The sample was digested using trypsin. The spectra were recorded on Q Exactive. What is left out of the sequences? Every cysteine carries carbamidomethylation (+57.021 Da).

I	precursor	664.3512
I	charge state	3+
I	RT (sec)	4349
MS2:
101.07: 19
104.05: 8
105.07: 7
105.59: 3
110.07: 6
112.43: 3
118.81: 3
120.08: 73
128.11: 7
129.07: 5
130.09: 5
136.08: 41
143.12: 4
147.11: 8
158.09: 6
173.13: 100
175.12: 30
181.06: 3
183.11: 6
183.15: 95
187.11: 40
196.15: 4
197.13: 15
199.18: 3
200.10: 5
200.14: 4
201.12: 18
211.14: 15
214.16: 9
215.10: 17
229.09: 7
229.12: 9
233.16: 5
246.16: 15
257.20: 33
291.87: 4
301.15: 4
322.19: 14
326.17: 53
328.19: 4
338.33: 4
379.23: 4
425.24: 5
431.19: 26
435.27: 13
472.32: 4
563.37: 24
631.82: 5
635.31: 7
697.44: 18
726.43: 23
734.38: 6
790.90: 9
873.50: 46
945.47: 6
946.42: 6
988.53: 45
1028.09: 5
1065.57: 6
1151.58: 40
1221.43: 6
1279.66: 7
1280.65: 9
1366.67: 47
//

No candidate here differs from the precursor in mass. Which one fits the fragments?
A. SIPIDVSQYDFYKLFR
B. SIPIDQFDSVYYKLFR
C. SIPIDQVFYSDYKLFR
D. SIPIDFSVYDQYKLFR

Best fit: A

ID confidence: high, 99%
Labelled peaks: imm(Q) (101.07) | imm(F) (120.08) | imm(Y) (136.08) | y_1-NH3 (158.09) | a_2 (173.13) | y_1 (175.12) | b_2-H2O (183.11) | int. IP-CO (183.15) | int. VS (187.11) | b_2 (201.12) | int. IP (211.14) | int. DV (215.10) | int. ID (229.12) | y_2 (322.19) | int. PID (326.17) | int. IDV (328.19) | y_3 (435.27) | y_4 (563.37) | y_9-NH3(2+) (631.82) | y_5 (726.43) | y_12(2+) (790.90) | y_6 (873.50) | y_7 (988.53) | y_8 (1151.58) | y_9 (1279.66) | y_10 (1366.67)